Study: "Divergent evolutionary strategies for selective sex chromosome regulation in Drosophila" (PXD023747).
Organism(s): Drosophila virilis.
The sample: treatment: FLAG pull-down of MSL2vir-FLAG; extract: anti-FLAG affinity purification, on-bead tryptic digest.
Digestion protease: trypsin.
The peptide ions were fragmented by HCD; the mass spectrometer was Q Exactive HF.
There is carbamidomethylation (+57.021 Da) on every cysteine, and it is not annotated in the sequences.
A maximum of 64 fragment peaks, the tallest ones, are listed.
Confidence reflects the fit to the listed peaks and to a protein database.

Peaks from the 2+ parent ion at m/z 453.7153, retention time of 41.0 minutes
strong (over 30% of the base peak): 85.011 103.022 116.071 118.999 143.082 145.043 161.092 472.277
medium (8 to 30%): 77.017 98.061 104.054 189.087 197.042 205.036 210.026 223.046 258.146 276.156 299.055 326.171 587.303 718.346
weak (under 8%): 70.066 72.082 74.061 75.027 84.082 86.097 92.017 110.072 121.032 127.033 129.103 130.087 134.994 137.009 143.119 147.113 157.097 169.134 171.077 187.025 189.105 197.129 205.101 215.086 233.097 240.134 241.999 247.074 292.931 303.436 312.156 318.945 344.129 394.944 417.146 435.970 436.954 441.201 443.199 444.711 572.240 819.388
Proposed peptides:
- STMDPVEK | 0.99
Modifications: none; Theoretical neutral mass: 905.4164 Da; Error: -0.4 ppm; Intensity explained: 37%; Bonds covered: 6 of 7; Protein match: Heat shock 70 kDa protein cognate 4 (Dvir\GJ23202, B4LZZ9); Position in protein: 312-319; Precursor neutral mass: 905.416 Da; Stretches of unproven order: P5-V6
Marked peaks:
| m/z | ion |
|---|---|
| 147.113 | y1 +K |
| 276.156 | y2 +E |
| 472.277 | y4 +PV |
| 587.303 | y5 +D |
| 718.346 | y6 +M |
| 819.388 | y7 +T |
| 189.087 | b2 +ST |
| 129.103 | y1-H2O |
| 130.087 | y1-NH3 |
| 258.146 | y2-H2O |
| 171.077 | b2-H2O |
| 417.146 | b4-H2O |
| 161.092 | a2 |
| 444.711 | p-H2O++ |
| 312.156 | internal-DPV |
| 326.171 | internal-PVE |
| 344.129 | internal-MDP |
| 441.201 | internal-DPVE |
| 443.199 | internal-MDPV |
| 70.066 | imm. P |
| 72.082 | imm. V |
| 74.061 | imm. T |
| 84.082 | imm. K-NH3 |
| 104.054 | imm. M |